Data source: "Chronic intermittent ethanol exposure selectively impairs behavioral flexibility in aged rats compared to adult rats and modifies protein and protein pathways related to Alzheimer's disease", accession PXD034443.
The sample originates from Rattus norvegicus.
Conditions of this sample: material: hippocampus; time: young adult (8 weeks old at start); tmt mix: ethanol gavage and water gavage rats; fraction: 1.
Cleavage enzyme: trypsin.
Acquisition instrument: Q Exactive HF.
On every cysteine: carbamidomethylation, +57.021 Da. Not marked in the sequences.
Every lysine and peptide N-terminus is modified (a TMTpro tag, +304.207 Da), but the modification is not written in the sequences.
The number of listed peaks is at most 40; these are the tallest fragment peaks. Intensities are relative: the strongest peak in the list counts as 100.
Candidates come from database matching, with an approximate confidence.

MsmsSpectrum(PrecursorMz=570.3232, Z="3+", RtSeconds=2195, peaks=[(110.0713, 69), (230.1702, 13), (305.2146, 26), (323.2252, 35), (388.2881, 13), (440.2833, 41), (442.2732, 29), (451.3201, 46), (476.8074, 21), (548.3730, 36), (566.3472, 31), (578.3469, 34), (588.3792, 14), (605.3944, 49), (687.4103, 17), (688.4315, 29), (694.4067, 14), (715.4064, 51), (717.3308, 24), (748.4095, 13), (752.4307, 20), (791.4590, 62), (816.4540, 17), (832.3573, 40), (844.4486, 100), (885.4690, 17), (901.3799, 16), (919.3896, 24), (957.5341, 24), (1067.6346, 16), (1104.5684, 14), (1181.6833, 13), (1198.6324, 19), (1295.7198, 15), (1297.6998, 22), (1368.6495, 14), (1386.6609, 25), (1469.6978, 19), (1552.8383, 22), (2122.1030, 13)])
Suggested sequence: ATTHEIM(ox)GPK
ID confidence: 99%
Molecular formula: C62[13C]14H127N15[15N]4O22S; Mass error: +0.2 ppm; Protein: Phosphatidylinositol-binding clathrin assembly protein (Picalm, O55012); Neutral mass: 1707.948 Da; Order not shown by the fragments: A1-T3
Peaks accounted for:
844.45	b5
110.07	imm H
715.41	b4
605.39	y3
451.32	y1
548.37	y2
578.35	b3
688.43	y4-CH4SO
305.21	tag ion
957.53	b6
752.43	y4
816.45	a5
687.41	a4
1104.57	b7